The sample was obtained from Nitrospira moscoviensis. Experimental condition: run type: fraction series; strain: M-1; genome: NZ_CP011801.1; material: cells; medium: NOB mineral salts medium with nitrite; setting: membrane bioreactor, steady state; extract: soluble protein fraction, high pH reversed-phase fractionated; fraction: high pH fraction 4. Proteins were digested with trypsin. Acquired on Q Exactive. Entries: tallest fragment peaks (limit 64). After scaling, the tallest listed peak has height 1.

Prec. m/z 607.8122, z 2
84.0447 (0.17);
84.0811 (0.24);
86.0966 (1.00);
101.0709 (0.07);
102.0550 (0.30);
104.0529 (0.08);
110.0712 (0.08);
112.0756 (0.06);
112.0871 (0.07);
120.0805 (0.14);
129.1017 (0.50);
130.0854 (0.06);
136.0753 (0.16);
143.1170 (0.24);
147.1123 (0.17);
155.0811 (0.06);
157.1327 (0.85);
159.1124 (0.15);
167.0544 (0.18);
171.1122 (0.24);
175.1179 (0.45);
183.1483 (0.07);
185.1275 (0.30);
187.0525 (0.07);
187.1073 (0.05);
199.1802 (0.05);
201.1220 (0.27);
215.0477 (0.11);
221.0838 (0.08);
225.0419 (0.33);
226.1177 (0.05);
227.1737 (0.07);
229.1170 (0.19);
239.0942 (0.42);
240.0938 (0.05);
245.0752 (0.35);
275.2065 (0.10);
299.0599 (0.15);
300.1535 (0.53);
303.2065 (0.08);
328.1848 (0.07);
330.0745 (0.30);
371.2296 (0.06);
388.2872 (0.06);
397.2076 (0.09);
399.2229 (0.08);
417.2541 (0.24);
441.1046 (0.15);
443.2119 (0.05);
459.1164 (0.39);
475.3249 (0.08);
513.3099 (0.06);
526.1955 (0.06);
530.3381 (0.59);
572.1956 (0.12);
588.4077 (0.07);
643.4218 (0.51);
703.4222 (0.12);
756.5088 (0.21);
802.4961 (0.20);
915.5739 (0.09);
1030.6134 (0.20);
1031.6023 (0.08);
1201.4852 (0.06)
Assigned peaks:
175.1179: y_1 +R
417.2541: y_3 +NK
530.3381: y_4 +L
643.4218: y_5 +I
756.5088: y_6 +L
215.0477: b_2 +C(+39.99)A
330.0745: b_3 +D
459.1164: b_4 +E
572.1956: b_5 +L
513.3099: y_4-NH3
441.1046: b_4-H2O
187.0525: a_2
84.0447: immonium E-H2O
84.0811: immonium K-NH3
86.0966: immonium L/I
102.0550: immonium E
112.0871: immonium R-NH3
Suggested sequence: C(+39.99)ADELILNKR (prob. 0.75); else another sequence or form (prob. 0.25)